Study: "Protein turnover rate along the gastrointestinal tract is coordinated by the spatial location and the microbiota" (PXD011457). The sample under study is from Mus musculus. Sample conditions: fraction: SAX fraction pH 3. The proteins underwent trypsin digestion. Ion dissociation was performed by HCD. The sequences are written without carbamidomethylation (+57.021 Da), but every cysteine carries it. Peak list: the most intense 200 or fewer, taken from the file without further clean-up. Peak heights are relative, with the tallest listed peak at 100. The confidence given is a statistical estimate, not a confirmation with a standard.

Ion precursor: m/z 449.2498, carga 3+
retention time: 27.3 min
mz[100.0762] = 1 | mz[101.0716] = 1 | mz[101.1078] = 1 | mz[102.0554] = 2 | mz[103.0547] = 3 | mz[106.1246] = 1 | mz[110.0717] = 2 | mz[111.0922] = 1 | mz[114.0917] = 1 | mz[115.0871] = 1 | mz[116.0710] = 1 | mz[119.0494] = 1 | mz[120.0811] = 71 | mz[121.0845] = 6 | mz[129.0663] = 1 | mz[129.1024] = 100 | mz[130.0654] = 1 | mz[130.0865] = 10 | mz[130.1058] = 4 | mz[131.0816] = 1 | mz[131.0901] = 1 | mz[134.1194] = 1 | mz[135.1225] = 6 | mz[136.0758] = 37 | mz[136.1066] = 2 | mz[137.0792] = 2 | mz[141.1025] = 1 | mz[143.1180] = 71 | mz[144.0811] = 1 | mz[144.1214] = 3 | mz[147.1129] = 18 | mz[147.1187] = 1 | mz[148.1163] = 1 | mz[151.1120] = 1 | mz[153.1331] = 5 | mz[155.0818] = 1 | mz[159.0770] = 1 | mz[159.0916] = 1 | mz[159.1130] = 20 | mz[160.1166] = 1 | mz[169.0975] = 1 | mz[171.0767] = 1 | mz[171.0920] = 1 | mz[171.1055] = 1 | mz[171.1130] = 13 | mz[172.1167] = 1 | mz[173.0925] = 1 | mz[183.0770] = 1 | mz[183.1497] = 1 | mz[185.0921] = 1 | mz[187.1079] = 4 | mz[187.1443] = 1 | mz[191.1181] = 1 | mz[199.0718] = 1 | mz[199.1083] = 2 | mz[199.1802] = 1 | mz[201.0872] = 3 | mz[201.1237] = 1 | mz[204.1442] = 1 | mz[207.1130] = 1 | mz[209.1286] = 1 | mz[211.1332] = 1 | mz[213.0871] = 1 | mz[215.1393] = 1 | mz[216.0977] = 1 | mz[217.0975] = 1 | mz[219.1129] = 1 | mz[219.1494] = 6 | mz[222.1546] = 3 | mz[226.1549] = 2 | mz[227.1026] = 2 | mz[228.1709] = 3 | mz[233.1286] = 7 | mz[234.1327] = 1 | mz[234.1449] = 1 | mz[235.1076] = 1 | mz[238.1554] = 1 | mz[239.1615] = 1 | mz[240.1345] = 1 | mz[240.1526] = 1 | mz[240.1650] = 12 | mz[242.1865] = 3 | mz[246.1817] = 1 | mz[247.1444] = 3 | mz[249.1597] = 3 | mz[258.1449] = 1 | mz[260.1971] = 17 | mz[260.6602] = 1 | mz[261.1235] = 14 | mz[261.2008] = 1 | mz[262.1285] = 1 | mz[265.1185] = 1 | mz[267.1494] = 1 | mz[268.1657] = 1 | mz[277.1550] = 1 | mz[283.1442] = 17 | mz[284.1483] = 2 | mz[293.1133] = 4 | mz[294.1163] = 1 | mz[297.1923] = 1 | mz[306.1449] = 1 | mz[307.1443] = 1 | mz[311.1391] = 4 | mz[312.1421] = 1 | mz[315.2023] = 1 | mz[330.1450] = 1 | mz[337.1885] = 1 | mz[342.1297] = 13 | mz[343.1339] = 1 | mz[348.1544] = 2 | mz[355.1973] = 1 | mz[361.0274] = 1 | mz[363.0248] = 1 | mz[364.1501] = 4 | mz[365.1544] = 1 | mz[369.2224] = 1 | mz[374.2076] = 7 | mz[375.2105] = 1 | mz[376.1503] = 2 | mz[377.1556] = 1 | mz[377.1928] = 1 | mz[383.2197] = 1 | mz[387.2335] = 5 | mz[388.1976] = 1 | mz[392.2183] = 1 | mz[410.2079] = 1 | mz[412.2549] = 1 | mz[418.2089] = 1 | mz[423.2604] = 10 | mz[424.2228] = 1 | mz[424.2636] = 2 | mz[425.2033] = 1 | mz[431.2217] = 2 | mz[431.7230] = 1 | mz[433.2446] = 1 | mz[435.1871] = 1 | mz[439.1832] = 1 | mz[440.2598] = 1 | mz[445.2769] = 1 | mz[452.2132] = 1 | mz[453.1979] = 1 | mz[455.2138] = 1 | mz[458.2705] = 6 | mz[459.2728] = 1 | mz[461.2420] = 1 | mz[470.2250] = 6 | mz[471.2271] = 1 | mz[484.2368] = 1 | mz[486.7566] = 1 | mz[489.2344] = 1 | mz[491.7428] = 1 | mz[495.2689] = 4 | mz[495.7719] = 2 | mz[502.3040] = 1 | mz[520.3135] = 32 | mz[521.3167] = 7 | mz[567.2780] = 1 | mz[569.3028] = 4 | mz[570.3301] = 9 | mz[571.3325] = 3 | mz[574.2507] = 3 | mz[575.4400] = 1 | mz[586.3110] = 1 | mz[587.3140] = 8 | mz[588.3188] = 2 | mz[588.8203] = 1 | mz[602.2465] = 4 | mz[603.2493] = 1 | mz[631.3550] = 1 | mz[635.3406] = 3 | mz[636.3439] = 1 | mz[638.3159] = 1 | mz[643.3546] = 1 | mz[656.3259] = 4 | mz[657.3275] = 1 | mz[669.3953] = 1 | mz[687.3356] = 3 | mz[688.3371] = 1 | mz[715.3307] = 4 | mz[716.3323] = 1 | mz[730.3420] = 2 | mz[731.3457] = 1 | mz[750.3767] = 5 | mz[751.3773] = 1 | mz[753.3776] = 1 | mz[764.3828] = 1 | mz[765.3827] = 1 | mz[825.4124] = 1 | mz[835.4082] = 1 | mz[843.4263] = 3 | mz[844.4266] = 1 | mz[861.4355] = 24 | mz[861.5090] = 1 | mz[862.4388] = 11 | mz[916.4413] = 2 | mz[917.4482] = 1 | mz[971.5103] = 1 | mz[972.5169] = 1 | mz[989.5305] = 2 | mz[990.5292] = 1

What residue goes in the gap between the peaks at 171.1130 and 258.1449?
The spacing of 87.0319 matches serine (S), whose residue mass is 87.0320.

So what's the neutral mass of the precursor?
Applying (m/z − 1.00728) × 3 yields 1344.728 Da.

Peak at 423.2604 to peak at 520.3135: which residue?
The gap amounts to 97.0531; the matching residue is proline (P) at residue mass 97.0528.

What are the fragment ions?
[(147.11, "y1"), (260.20, "y2"), (423.26, "y3"), (520.31, "y4"), (260.66, "y4(2+)"), (635.34, "y5"), (764.38, "y6"), (861.44, "y7"), (431.22, "y7(2+)"), (989.53, "y8"), (495.27, "y8(2+)"), (171.11, "b2"), (258.14, "b3"), (129.10, "y1-H2O"), (130.09, "y1-NH3"), (242.19, "y2-H2O"), (502.30, "y4-H2O"), (843.43, "y7-H2O"), (486.76, "y8-NH3(2+)"), (240.13, "b3-H2O"), (143.12, "a2"), (297.19, "SVK-H2O internal"), (315.20, "SVK internal"), (337.19, "KPE-H2O internal"), (342.13, "PED internal"), (355.20, "KPE internal"), (374.21, "PYL internal"), (376.15, "DPY internal"), (412.25, "SVKP internal"), (439.18, "PEDP internal"), (470.23, "KPED internal"), (489.23, "DPYL internal"), (602.25, "PEDPY internal"), (715.33, "PEDPYL internal"), (101.11, "Imm-K"), (102.06, "Imm-E"), (136.08, "Imm-Y"), (130.11, "y1-H2O iso1"), (131.09, "y1-NH3 iso1"), (137.08, "Imm-Y iso1"), (144.12, "a2 iso1"), (148.12, "y1 iso1"), (172.12, "b2 iso1"), (261.20, "y2 iso1"), (343.13, "PED internal iso1"), (375.21, "PYL internal iso1"), (377.16, "DPY internal iso1"), (424.26, "y3 iso1"), (431.72, "y7(2+) iso1"), (471.23, "KPED internal iso1"), (495.77, "y8(2+) iso1"), (521.32, "y4 iso1"), (603.25, "PEDPY internal iso1"), (636.34, "y5 iso1"), (716.33, "PEDPYL internal iso1"), (765.38, "y6 iso1"), (844.43, "y7-H2O iso1"), (862.44, "y7 iso1"), (990.53, "y8 iso1")]

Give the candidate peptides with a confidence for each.
AVSVKPEDPYLK [99%]